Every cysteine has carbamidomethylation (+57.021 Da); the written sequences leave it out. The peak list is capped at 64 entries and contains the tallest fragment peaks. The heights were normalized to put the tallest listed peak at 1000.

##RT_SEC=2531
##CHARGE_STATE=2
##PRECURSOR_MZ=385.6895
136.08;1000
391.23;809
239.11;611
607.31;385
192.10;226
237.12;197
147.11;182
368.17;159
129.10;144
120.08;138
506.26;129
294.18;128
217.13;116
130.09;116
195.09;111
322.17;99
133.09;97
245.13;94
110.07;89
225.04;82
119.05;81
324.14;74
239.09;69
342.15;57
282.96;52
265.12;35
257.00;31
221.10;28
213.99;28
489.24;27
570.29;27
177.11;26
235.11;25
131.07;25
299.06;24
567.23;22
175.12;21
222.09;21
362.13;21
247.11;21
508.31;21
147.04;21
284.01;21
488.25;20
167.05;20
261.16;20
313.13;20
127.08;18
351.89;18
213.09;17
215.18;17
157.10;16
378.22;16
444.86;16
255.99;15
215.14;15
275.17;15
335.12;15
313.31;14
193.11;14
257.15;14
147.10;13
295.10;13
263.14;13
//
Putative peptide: YTDPFK - 99%
PTMs: none
Error: -0.3 ppm
Matched intensity: 59%
Cleavages seen: 5 of 5
Species: Homo sapiens
Neutral mass: 769.364 Da
Order not fixed by the main ion series: none
Fragment annotation: 136.08 (immonium Y); 391.23 (y3); 607.31 (y5); 237.12 (a2); 147.11 (y1); 129.10 (y1-H2O); 120.08 (immonium F); 506.26 (y4); 294.18 (y2); 217.13 (internal PF-CO); 130.09 (y1-NH3); 245.13 (internal PF); 265.12 (b2); 489.24 (y4-NH3); 362.13 (b3-H2O); 247.11 (b2-H2O); 488.25 (y4-H2O); 213.09 (internal DP)

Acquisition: The sample material stems from Homo sapiens. Proteolysis: trypsin. The peptide ions were fragmented by HCD.